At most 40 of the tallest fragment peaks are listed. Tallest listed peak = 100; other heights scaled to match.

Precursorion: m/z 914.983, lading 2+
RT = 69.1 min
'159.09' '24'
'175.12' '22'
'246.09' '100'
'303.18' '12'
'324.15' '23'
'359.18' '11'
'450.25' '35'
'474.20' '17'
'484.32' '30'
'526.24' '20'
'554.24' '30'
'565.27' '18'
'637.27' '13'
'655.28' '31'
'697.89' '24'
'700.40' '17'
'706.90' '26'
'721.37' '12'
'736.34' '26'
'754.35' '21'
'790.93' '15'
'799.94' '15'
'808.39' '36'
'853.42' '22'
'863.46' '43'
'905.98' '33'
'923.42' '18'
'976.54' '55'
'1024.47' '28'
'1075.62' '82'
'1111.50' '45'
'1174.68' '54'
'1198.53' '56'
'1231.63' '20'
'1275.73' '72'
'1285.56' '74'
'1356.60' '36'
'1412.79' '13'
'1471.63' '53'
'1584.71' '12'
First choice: TEWHTVVIYSEPLVR
Match probability: 99%
Could also be: n/a
Modifications: none
Calculated monoisotopic mass: 1827.9519 Da
Explained intensity: 55%
Bond coverage: 10 of 14
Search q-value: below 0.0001
Protein's organism: Paracoccus denitrificans
Residues whose order the peaks leave open: T1-E2, S10-E11, P12-V14
Peaks accounted for:
'159.09' '24' <W immonium>
'175.12' '22' <y1+>
'246.09' '100' <?>
'303.18' '12' <?>
'324.15' '23' <int. WH>
'359.18' '11' <?>
'450.25' '35' <?>
'474.20' '17' <?>
'484.32' '30' <y4+>
'526.24' '20' <a4+>
'554.24' '30' <b4+>
'565.27' '18' <?>
'637.27' '13' <b5-H2O+>
'655.28' '31' <b5+>
'697.89' '24' <y12-H2O++>
'700.40' '17' <y6+>
'706.90' '26' <y12++>
'721.37' '12' <?>
'736.34' '26' <b6-H2O+>
'754.35' '21' <b6+>
'790.93' '15' <y13-H2O++>
'799.94' '15' <y13++>
'808.39' '36' <?>
'853.42' '22' <b7+>
'863.46' '43' <y7+>
'905.98' '33' <precursor-H2O++>
'923.42' '18' <?>
'976.54' '55' <y8+>
'1024.47' '28' <?>
'1075.62' '82' <y9+>
'1111.50' '45' <?>
'1174.68' '54' <y10+>
'1198.53' '56' <?>
'1231.63' '20' <?>
'1275.73' '72' <y11+>
'1285.56' '74' <?>
'1356.60' '36' <?>
'1412.79' '13' <y12+>
'1471.63' '53' <?>
'1584.71' '12' <?>
Apparently also in the isolation window: MNIDASSSTDSGVDFGAR (2+, m/z 915.40): b2+ at 246.09; y3+ at 303.18; b3+ at 359.18; y4+ at 450.25; b4+ at 474.20; y5+ at 565.27; y7+ at 721.37; y8+ at 808.39; y9+ at 923.42; y10+ at 1024.47; y11+ at 1111.50; y12+ at 1198.53; y13+ at 1285.56; y14+ at 1356.60; y15+ at 1471.63; y16+ at 1584.71

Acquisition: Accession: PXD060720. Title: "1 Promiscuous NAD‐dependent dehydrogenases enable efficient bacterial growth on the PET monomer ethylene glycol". This one is from Paracoccus denitrificans SD1. The sample: material: cells. Proteins were digested with trypsin. Acquisition: HCD on Orbitrap Exploris 480.